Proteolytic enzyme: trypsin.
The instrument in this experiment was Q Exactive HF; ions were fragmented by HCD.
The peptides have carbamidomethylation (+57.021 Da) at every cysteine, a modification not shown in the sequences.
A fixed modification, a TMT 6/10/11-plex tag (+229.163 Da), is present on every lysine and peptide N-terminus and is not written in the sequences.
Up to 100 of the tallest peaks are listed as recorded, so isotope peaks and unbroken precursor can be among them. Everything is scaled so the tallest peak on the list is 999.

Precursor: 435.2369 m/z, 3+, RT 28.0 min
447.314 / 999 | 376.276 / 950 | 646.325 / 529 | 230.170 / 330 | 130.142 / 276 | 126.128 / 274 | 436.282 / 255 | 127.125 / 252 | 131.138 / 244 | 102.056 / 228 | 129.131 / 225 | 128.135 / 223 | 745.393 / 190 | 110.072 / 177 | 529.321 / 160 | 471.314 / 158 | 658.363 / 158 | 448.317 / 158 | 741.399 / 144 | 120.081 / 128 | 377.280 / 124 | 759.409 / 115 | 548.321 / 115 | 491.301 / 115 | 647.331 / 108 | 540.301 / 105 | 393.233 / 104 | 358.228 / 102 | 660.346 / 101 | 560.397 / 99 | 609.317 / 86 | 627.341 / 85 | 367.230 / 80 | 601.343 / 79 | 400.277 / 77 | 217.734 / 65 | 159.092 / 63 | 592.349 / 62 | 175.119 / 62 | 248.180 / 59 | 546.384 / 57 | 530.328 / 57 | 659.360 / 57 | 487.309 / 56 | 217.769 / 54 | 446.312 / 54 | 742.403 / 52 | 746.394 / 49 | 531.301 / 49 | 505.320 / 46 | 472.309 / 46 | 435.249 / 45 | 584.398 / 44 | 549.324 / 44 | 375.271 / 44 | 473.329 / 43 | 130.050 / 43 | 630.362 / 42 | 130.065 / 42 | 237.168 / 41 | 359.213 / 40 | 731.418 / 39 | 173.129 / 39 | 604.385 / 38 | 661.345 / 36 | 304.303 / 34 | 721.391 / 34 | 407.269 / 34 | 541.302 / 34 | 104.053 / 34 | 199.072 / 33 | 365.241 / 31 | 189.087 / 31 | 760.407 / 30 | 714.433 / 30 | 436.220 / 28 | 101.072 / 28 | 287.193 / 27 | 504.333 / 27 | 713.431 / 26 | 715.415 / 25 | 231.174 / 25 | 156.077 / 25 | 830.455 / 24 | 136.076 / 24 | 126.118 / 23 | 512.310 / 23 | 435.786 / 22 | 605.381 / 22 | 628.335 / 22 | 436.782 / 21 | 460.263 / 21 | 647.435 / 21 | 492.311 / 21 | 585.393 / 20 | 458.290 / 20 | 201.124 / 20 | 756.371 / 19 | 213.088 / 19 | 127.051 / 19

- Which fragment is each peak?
  376.276	y1 +K
491.301	y2 +D
548.321	y3 +G
393.233	b1 +Y
540.301	b2 +F
627.341	b3 +S
756.371	b4 +E
531.301	y3-NH3
660.346	y4-NH3
609.317	b3-H2O
365.241	a1
512.310	a2
102.056	E immonium
120.081	F immonium
136.076	Y immonium
230.170	whole tag
126.118	reporter
126.128	reporter
127.125	reporter
128.135	reporter
129.131	reporter
130.142	reporter
131.138	reporter
231.174	whole tag M+1
377.280	y1 M+1
541.302	b2 M+1
549.324	y3 M+1
661.345	y4-NH3 M+1

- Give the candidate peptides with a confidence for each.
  {"YFSEGDK": 0.95}

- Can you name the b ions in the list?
  b1, b2, b3 and b4.

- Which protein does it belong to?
  Inosine-5'-monophosphate dehydrogenase 1 (Impdh1, D3ZLZ7), residues 430 to 436.

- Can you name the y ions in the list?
  y1, y2 and y3.

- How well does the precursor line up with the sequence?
  Using the theoretical m/z of 435.2360, one obtains an error of +2.1 ppm.